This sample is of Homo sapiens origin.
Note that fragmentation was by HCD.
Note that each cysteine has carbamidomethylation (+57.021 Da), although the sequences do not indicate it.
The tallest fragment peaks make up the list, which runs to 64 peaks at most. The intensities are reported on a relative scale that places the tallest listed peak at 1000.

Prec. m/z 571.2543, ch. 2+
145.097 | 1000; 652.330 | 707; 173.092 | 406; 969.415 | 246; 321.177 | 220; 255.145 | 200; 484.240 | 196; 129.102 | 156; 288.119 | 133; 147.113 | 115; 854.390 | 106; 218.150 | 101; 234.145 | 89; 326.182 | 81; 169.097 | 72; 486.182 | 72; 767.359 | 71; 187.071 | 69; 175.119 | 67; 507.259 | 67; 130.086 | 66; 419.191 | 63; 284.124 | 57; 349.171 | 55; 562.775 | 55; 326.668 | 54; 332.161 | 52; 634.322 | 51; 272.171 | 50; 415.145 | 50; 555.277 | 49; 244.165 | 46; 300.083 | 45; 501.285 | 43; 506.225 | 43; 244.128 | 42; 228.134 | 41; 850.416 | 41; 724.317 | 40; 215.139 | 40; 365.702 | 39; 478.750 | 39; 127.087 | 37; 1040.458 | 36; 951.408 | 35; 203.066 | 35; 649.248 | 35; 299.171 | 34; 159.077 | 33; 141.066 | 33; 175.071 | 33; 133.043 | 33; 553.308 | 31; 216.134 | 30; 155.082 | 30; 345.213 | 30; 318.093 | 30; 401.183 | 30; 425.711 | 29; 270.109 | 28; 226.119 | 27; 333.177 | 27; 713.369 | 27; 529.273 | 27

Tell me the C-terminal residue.
That is lysine (K).

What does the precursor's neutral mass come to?
1140.494 Da. Working: subtract the proton mass 1.00728 from the m/z, then multiply by 2.

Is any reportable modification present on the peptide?
None.

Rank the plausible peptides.
TADSDPAYSSK
How sure: 99%
Alternative assignments: none found

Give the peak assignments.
{"145.10": "a2", "652.33": "y6", "173.09": "b2", "969.42": "y9", "321.18": "y3", "484.24": "y4", "129.10": "y1-H2O", "288.12": "b3", "147.11": "y1", "854.39": "y8", "234.15": "y2", "169.10": "internal PA", "767.36": "y7", "187.07": "internal AD", "130.09": "y1-NH3", "419.19": "internal PAYS", "284.12": "internal DPA", "326.67": "y6++", "332.16": "internal PAY", "634.32": "y6-H2O", "415.15": "internal DSDP", "555.28": "y5", "300.08": "internal DSD-H2O", "506.23": "internal PAYSS", "1040.46": "y10", "951.41": "y9-H2O", "203.07": "internal DS", "159.08": "internal AD-CO", "175.07": "internal SS", "216.13": "y2-H2O", "155.08": "b2-H2O", "318.09": "internal DSD", "270.11": "b3-H2O"}

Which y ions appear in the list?
y1, y2, y3, y4, y5, y6, y7, y8, y9 and y10.